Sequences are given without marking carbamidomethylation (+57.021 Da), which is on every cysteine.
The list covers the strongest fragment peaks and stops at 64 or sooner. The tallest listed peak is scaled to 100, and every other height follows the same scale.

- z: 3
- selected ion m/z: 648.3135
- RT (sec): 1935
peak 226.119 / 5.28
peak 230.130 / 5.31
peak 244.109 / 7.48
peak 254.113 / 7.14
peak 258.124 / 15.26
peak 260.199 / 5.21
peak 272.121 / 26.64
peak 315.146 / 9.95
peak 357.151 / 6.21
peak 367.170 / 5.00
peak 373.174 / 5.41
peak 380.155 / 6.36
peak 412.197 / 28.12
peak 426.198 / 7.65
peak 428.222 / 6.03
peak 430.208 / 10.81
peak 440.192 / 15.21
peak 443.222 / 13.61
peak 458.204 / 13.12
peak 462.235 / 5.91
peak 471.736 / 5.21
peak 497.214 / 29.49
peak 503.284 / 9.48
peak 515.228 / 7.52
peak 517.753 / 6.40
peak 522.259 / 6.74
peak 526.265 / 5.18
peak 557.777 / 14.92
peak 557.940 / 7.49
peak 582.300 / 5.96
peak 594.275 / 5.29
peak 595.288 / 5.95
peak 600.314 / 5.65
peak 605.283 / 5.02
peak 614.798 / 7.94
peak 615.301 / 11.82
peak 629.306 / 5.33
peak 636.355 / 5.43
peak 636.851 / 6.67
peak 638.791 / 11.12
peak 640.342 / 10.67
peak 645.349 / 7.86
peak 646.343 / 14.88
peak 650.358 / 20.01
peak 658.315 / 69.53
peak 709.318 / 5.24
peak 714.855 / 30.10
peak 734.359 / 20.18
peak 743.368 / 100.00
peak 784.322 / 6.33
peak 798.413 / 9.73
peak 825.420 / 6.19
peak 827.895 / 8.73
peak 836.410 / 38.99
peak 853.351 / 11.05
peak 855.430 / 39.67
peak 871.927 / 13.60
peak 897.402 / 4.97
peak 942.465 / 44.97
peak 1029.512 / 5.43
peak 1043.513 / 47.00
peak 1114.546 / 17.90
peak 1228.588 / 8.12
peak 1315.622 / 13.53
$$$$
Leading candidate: EAAWGISNATSGGTHDQIK (firm, 99%)
PTMs: none; Elemental formula: C82H127N25O30; Calculated monoisotopic mass: 1941.9181 Da; Mass error: +0.3 ppm; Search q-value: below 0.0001; Measured neutral mass: 1941.919 Da
Fragment matches: 260.199: y_2, 503.284: y_4, 640.342: y_5, 798.413: y_7, 855.430: y_8, 428.222: y_8^2+, 942.465: y_9, 471.736: y_9^2+, 1043.513: y_10, 522.259: y_10^2+, 1114.546: y_11, 557.777: y_11^2+, 1228.588: y_12, 614.798: y_12^2+, 1315.622: y_13, 658.315: y_13^2+, 714.855: y_14^2+, 743.368: y_15^2+, 836.410: y_16^2+, 557.940: y_16^3+, 871.927: y_17^2+, 272.121: b_3, 458.204: b_4, 515.228: b_5, 734.359: y_15-H2O^2+, 827.895: y_16-NH3^2+, 254.113: b_3-H2O, 440.192: b_4-H2O, 497.214: b_5-H2O, 430.208: a_4, 230.130: internal-AW-CO, 244.109: internal-WG, 258.124: internal-AW, 315.146: internal-AWG, 615.301: y_12^2+ isotope

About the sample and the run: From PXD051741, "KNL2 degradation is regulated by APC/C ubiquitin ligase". The origin of the sample is Arabidopsis thaliana. The sample: extract: IgG bead affinity purification, in-gel tryptic digest. Cleaved with trypsin. The spectra were recorded on maXis.